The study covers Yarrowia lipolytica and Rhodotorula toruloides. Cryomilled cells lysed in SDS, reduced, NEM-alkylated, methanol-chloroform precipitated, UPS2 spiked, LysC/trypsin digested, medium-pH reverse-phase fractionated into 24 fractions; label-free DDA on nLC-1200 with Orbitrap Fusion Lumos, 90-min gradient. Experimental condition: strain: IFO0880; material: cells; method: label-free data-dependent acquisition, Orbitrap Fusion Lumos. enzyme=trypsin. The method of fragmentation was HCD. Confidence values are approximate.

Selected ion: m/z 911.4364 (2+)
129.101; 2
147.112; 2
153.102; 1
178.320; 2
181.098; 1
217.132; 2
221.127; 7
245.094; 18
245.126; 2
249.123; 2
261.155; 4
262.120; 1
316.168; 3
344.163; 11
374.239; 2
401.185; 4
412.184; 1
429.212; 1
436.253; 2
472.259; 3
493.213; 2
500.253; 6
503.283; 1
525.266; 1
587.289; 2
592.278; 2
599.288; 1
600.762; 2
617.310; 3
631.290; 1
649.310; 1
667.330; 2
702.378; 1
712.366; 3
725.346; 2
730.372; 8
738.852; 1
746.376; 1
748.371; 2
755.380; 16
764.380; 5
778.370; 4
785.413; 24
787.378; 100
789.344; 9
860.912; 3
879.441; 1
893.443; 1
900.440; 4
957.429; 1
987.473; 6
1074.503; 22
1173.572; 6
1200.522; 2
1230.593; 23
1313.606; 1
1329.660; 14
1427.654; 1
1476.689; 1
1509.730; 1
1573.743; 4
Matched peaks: 147.112: y(1) | 261.155: y(2) | 374.239: y(3) | 503.283: y(4) | 785.413: y(7) | 900.440: y(8) | 987.473: y(9) | 1074.503: y(10) | 1173.572: y(11) | 587.289: y(11)²⁺ | 1230.593: y(12) | 1329.660: y(13) | 1476.689: y(14) | 738.852: y(14)²⁺ | 1573.743: y(15) | 787.378: y(15)²⁺ | 860.912: y(16)²⁺ | 249.123: b(2) | 493.213: b(4) | 592.278: b(5) | 748.371: b(7) | 129.101: y(1)-H2O | 755.380: y(15)-CH4SO²⁺ | 778.370: y(15)-H2O²⁺ | 429.212: b(4)-CH4SO | 631.290: b(6)-H2O | 221.127: a(2) | 879.441: precursor-CH4SO²⁺ | 217.132: FP-CO internal | 245.094: PM[Oxidation] internal | 245.126: FP internal | 344.163: PM[Oxidation]V internal | 401.185: PM[Oxidation]VG internal | 412.184: PANE internal | 500.253: PM[Oxidation]VGV internal | 525.266: PANEL internal
Proposed peptide: TFPM[Oxidation]VGVSSDPANELNK - confident, 99%
PTMs: oxidation on M4
Molecular formula: C78H124N20O28S
Theoretical neutral mass: 1820.8615 Da
Explained intensity: 84%
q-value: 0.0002
Source protein: Eukaryotic translation initiation factor 3 subunit B (PRT1, A0A0K3CEB3)
Position in protein: 277-293
Measured neutral mass: 1820.858 Da
Residues whose order the peaks leave open: P11-N13